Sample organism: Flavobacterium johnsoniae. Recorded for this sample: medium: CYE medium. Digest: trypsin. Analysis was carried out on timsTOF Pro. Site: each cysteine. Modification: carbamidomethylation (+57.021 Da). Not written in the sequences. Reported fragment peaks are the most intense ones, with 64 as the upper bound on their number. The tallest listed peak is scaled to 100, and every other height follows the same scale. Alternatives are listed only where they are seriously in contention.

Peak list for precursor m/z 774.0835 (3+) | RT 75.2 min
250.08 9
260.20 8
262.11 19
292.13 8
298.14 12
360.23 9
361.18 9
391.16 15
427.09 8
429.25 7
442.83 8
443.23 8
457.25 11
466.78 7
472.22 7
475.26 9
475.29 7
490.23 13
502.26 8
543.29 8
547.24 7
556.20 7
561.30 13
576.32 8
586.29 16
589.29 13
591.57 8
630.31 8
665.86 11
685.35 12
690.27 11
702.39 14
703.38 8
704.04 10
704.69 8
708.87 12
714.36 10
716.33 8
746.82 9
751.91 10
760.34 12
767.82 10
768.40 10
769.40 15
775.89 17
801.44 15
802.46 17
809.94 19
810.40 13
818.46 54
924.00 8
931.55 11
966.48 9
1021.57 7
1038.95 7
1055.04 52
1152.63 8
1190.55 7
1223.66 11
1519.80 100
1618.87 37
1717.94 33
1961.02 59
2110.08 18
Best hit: VLFNEVVPEAAGYIN(+0.98)DVLTKK
Confidence: moderate, 80%
Not ruled out: something else (very weak, 20%)
Measured neutral mass: 2319.229 Da
Interpreted peaks:
- internal PEA, 298.14
- b3, 360.23
- internal FNE, 391.16
- b4-NH3, 457.25
- internal FNEV, 490.23
- y10++, 576.32
- b5-NH3, 586.29
- b6-NH3, 685.35
- b6, 702.39
- precursor-NH3+++, 768.40
- b7, 801.44
- y15++, 809.94
- y7, 818.46
- y17++, 924.00
- y8, 931.55
- y14, 1519.80
- y15, 1618.87
- y16, 1717.94
- y18, 1961.02